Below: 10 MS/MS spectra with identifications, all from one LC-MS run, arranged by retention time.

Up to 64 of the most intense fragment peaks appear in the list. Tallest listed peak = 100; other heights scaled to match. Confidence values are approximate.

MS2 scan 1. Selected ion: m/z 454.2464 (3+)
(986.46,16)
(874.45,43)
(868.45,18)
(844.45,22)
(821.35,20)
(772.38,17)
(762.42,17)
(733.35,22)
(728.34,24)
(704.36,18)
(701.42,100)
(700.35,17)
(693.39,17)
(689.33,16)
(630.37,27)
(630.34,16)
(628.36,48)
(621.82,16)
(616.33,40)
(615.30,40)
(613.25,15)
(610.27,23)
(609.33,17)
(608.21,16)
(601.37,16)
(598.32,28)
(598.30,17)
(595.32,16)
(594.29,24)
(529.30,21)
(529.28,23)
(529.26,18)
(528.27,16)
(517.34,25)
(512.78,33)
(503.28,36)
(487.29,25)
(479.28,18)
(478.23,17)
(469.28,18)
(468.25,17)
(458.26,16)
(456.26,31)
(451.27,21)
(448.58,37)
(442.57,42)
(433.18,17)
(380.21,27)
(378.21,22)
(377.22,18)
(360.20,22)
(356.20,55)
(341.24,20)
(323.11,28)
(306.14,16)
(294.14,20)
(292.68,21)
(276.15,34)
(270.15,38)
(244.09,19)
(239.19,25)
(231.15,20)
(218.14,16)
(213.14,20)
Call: TKKEELENLEK 95%
What each peak is:
ion	m/z
y2	276.15
b6-H2O++	356.20
prec-NH3+++	448.58
b4-H2O	469.28
b4	487.29
y4	503.28
b5-H2O	598.32
y5-NH3	615.30
b5	616.33
y10-NH3++	621.82
y10++	630.34
y7	874.45
y8-NH3	986.46

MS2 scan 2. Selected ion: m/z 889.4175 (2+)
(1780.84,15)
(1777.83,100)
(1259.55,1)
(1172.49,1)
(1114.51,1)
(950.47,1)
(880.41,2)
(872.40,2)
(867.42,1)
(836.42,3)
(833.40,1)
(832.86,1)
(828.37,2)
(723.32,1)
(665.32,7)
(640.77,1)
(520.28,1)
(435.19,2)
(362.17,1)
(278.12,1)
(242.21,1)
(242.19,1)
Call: IKDYSTQNYPEYEK 90%
What each peak is:
ion	m/z
b2	242.19
b4	520.28
y5	665.32
y6	828.37
y13++	832.86
b7	836.42
prec-H2O++	880.41
b8	950.47
prec	1777.83

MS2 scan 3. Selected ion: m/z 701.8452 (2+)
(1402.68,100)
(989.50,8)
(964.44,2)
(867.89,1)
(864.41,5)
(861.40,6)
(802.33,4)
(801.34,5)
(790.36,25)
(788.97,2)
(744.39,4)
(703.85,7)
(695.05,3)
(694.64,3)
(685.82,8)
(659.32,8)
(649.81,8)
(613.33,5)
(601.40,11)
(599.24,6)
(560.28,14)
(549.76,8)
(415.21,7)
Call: NAVEKAMSYAYR 90%
What each peak is:
ion	m/z
b6	613.33
y5	659.32
b7	744.39
y6	790.36
y7	861.40
y8	989.50
prec	1402.68

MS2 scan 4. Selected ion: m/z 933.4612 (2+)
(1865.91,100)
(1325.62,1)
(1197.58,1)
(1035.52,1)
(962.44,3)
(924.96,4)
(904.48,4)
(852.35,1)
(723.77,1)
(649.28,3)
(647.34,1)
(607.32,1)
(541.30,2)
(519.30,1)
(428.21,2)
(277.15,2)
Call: ELANLEYEEKEEITR 90%
What each peak is:
ion	m/z
b4	428.21
b5	541.30
y5	647.34
y7	904.48
prec-NH3++	924.96
b8	962.44
y10	1325.62
prec	1865.91

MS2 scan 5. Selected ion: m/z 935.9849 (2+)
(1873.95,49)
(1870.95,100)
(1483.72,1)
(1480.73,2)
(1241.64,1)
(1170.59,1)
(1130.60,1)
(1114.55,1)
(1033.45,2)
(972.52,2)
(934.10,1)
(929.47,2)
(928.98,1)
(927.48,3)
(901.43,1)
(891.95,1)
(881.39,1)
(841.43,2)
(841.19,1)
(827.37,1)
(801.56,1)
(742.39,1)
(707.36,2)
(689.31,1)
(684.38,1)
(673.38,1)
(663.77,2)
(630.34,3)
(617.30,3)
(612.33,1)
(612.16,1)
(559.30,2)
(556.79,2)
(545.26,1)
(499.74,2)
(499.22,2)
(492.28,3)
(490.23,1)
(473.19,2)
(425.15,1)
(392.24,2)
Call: IKTTDAAGNVSAYSTPFK 90%
What each peak is:
ion	m/z
y4	492.28
b12-NH3++	556.79
b5	559.30
b6-H2O	612.33
b6	630.34
y6	742.39
prec-NH3++	927.48
y11	1170.59
b15	1480.73
prec	1870.95

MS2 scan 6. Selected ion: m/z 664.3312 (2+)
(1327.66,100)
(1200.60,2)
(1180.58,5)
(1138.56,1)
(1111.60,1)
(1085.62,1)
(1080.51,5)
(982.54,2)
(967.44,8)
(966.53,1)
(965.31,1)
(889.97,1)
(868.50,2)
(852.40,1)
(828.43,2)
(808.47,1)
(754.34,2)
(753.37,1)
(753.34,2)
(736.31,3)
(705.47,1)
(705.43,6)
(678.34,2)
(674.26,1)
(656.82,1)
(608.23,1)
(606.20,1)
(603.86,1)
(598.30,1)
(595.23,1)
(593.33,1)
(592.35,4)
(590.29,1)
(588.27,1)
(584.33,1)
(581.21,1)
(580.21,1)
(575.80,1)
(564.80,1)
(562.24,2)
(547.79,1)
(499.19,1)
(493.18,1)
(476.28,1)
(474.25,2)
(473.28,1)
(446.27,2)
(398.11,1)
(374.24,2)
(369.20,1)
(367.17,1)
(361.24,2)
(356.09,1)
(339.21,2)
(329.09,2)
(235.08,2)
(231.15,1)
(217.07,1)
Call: C[Carbamidomethyl]GQNYLFAGAVK 90%
What each peak is:
ion	m/z
b3-NH3	329.09
y4	374.24
y11-NH3++	575.80
y6	592.35
b5-NH3	606.20
y7	705.43
b6	736.31
y8	868.50
y9	982.54

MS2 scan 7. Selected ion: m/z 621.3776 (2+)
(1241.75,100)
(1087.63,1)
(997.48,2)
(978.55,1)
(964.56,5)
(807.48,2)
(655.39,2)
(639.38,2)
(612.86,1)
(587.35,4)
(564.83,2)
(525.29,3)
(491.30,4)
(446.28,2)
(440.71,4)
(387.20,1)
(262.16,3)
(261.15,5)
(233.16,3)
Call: IFVNLIPNRR 90%
What each peak is:
ion	m/z
a2	233.16
y8++	491.30
y4-NH3	525.29
y9++	564.83
b5	587.35
prec-NH3++	612.86
y5	655.39
y8-NH3	964.56
prec	1241.75

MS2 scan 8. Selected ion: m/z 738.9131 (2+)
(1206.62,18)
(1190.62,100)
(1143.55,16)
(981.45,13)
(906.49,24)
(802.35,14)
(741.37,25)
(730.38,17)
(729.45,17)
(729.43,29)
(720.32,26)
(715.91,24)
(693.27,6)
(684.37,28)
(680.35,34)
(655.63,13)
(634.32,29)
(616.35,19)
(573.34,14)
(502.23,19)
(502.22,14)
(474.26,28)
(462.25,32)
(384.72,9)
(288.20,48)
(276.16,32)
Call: KTTGFNVGVVADLR 90%
What each peak is:
ion	m/z
y2	288.20
y4	474.26
y5	573.34
y7	729.43
prec-NH3++	730.38

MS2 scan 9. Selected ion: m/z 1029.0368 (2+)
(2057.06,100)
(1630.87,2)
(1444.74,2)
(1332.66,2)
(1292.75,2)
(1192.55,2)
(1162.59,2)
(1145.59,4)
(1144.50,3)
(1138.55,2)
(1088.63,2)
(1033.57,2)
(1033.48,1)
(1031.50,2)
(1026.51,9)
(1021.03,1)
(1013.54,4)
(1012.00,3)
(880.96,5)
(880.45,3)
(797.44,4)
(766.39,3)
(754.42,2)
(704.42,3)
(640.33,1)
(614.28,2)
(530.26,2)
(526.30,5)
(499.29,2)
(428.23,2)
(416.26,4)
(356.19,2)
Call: AAGVQVSLADGGPGSSSSIQIR 90%
What each peak is:
ion	m/z
y3	416.26
b6	526.30
y16++	766.39
b9	797.44
y10-H2O	1013.54
b12	1026.51
y12	1145.59
b14-H2O	1162.59
y15	1444.74
prec	2057.06

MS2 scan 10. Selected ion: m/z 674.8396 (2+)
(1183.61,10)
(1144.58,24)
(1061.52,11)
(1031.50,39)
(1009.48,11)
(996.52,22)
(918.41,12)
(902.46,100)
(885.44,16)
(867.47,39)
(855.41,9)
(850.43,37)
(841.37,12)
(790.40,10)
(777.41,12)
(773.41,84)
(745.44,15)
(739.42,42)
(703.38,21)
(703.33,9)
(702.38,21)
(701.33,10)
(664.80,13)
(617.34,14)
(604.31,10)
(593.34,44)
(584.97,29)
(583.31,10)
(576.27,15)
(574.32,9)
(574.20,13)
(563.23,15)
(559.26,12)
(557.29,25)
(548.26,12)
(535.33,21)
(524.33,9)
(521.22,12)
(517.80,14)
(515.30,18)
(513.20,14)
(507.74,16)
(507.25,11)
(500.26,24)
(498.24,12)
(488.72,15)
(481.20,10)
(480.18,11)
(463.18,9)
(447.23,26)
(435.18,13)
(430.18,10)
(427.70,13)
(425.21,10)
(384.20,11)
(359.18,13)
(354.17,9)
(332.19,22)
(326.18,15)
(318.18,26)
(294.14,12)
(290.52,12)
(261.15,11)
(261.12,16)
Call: GFLEEAQEIANK 99%
What each peak is:
ion	m/z
y2	261.15
b3	318.18
y3	332.19
b4	447.23
y9-H2O++	507.25
y9-NH3++	507.74
y5-NH3	557.29
y5	574.32
b5	576.27
y6	702.38
y7	773.41
y8-NH3	885.44
y8	902.46
y9	1031.50
y10	1144.58

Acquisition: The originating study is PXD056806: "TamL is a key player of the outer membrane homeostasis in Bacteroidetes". In terms of species, the sample is from Flavobacterium johnsoniae. Recorded for this sample: medium: CYE medium. Peptides were produced with trypsin as the protease. Acquisition instrument: timsTOF Pro.